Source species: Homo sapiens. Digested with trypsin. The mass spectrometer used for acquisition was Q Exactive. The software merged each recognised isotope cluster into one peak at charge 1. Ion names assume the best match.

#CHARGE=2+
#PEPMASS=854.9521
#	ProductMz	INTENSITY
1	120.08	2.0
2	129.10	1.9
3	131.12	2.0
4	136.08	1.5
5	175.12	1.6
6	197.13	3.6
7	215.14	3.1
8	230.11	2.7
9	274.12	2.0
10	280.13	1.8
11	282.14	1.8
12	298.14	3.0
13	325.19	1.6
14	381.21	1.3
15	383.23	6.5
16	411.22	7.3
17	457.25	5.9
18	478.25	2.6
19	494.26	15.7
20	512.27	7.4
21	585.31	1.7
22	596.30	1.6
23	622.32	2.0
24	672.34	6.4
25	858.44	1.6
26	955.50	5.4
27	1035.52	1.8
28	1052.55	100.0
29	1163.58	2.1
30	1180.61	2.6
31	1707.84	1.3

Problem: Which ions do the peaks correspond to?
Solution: {"y1 +R": 175.12, "y4 +PGQ": 457.25, "y6 +GA": 585.31, "y7 +S": 672.34, "y9 +SV": 858.44, "y10 +P": 955.50, "y10^2": 478.25, "y11 +P": 1052.55, "y12 +Q": 1180.61, "y11-NH3": 1035.52, "y12-NH3": 1163.58, "b3-NH3": 298.14, "b4-NH3": 411.22, "b5-NH3": 512.27, "internal LT-H2O": 197.13, "internal LT": 215.14, "internal TQ": 230.11, "internal PPS": 282.14, "internal PPSV": 381.21}

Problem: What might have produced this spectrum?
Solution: QSVLTQPPSVSGAPGQR (very high, 99%)

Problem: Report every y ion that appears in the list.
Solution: y1, y4, y6, y7, y9, y10, y11 and y12.

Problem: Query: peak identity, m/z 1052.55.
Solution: At m/z 1052.55: y11, corresponding to the last 11 residues (PPSVSGAPGQR), charge 1+.